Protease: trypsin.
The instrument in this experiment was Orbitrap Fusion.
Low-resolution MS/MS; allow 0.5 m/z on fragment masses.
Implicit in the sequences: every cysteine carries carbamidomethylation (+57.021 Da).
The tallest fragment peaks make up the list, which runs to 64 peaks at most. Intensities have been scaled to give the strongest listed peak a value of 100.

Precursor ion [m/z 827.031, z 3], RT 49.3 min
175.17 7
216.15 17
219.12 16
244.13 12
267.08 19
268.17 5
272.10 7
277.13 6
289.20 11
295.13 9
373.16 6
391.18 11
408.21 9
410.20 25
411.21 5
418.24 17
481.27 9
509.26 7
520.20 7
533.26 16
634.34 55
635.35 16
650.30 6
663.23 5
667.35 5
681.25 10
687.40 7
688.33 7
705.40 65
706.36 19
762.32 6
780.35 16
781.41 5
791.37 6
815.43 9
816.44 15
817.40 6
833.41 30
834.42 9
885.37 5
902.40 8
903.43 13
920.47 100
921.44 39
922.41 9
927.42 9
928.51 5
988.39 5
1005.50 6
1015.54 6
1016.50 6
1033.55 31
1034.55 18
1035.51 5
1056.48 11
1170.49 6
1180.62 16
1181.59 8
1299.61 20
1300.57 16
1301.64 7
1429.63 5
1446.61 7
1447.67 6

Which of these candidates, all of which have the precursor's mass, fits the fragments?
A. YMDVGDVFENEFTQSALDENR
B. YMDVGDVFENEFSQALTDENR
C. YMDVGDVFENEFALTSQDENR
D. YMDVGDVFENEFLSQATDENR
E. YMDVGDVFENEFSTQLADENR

Choose D, YMDVGDVFENEFLSQATDENR.

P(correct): 99%
Fragment ions:
- 175.17: y1+
- 289.20: y2+
- 418.24: y3+
- 533.26: y4+
- 634.34: y5+
- 705.40: y6+
- 833.41: y7+
- 920.47: y8+
- 1033.55: y9+
- 1180.62: y10+
- 295.13: b2+
- 410.20: b3+
- 509.26: b4+
- 681.25: b6+
- 780.35: b7+
- 927.42: b8+
- 1056.48: b9+
- 1170.49: b10+
- 1299.61: b11+
- 650.30: b11++
- 1446.61: b12+
- 272.10: y2-NH3+
- 687.40: y6-H2O+
- 816.44: y7-NH3+
- 902.40: y8-H2O+
- 903.43: y8-NH3+
- 1015.54: y9-H2O+
- 277.13: b2-H2O+
- 663.23: b6-H2O+
- 762.32: b7-H2O+
- 1429.63: b12-NH3+
- 481.27: a4+
- 267.08: a2+ or y4++
- 411.21: b3+ 13C
- 635.35: y5+ 13C
- 706.36: y6+ 13C
- 781.41: b7+ 13C
- 817.40: y7-NH3+ 13C
- 834.42: y7+ 13C
- 921.44: y8+ 13C
- 928.51: b8+ 13C
- 1034.55: y9+ 13C
- 1181.59: y10+ 13C
- 1300.57: b11+ 13C
- 1447.67: b12+ 13C